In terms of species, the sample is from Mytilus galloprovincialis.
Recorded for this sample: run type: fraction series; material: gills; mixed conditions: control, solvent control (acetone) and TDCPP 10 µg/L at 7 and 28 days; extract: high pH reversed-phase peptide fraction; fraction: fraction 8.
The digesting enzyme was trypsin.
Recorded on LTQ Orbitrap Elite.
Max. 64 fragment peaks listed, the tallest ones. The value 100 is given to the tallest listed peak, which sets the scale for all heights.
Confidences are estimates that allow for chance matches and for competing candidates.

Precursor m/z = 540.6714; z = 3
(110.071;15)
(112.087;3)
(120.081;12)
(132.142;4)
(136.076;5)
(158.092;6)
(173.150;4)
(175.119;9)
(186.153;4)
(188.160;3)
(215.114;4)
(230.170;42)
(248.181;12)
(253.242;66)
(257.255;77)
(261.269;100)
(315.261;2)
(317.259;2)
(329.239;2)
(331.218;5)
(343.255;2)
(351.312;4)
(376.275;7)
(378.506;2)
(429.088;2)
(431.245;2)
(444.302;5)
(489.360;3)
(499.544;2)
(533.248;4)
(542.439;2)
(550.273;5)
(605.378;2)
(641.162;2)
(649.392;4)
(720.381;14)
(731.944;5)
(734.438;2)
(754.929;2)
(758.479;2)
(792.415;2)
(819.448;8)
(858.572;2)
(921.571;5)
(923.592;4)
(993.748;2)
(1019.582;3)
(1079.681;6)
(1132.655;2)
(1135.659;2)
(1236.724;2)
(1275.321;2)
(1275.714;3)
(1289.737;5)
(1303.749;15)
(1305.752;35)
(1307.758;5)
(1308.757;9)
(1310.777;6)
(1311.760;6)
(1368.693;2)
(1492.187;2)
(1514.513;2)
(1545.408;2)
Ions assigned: {"175.119": "y1 +R", "550.273": "y5", "720.381": "y7 +GI", "819.448": "y8 +V", "331.218": "b1 +[TMT6plex]-T", "444.302": "b2 +L", "158.092": "y1-NH3", "215.114": "y2-NH3", "533.248": "y5-NH3", "112.087": "Imm-R-NH3", "120.081": "Imm-F", "230.170": "tag ion"}
Best hit: [TMT6plex]-TLK[TMT6plex]VGINGFGR 0.90
Molecular formula: C68[13C]8H128N18[15N]2O18; Calculated mass: 1618.9925 Da; Intensity explained: 20%; Bond coverage: 6 of 10; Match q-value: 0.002; Precursor neutral mass: 1618.992 Da; Order not shown by the fragments: G5-I6, N7-G10